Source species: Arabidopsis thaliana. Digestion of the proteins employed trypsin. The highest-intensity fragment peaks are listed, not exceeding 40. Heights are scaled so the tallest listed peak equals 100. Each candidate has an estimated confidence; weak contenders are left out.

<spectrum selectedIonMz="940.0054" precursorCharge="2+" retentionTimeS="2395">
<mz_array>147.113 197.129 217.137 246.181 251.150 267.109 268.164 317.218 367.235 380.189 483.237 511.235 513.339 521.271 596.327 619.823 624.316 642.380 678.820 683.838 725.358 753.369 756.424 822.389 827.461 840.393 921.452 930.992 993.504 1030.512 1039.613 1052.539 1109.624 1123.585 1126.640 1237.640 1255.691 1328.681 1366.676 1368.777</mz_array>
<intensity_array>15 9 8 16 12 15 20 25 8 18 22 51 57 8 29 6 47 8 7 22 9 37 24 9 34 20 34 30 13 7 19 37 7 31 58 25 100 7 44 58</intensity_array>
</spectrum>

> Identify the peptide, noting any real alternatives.
1. MLEHLESVLANEPVAVK: 99%

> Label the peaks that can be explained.
y12+ at 1255.691 | y11+ at 1126.640 | y13+ at 1368.777 | y5+ at 513.339 | b4+ at 511.235 | b5+ at 624.316 | b12+ at 1366.676 | b9+ at 1052.539 | b6+ at 753.369 | y8+ at 827.461 | b8-H2O+ at 921.452 | b10+ at 1123.585 | precursor-H2O++ at 930.992 | y3+ at 317.218 | y7+ at 756.424 | a4+ at 483.237 | b12++ at 683.838 | int(PVA) at 268.164 | b7+ at 840.393 | y10+ at 1039.613 | y2+ at 246.181 | int(EH) at 267.109 | y1+ at 147.113 | int(HL) at 251.150 | b7-H2O+ at 822.389 | int(PV) at 197.129 | int(PVAV) at 367.235 | a2+ at 217.137 | y6+ at 642.380 | y11-NH3+ at 1109.624

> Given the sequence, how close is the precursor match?
The error is +2.2 ppm, given a calculated m/z of 940.0033.